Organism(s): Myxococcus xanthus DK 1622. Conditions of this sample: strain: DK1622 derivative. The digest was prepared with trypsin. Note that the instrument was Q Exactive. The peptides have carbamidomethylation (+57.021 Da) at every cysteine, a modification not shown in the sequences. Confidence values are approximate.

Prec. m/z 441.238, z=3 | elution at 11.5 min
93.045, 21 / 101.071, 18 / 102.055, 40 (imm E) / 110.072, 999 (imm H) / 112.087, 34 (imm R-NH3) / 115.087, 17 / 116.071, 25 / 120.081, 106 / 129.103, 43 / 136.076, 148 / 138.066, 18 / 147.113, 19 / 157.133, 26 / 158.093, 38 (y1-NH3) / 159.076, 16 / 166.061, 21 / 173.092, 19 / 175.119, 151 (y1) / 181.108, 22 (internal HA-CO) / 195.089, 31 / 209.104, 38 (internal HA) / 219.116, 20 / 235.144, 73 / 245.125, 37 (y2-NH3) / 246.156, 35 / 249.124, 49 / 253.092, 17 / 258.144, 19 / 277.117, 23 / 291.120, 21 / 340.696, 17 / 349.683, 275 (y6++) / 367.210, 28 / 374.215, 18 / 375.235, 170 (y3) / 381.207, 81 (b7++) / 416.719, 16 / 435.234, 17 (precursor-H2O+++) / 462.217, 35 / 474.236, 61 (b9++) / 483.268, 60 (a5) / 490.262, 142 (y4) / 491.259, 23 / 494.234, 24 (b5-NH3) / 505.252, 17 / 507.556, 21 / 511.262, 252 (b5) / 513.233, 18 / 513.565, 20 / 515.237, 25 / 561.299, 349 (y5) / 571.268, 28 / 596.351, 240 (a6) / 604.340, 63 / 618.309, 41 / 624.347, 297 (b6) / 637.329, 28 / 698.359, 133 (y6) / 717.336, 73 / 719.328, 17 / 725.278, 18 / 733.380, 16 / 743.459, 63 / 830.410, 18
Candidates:
  RGPEAIHADLSR - 0.99
Elemental formula: C55H92N20O18; Theoretical neutral mass: 1320.6898 Da; Bonds covered: 6 of 11; Neutral mass: 1320.692 Da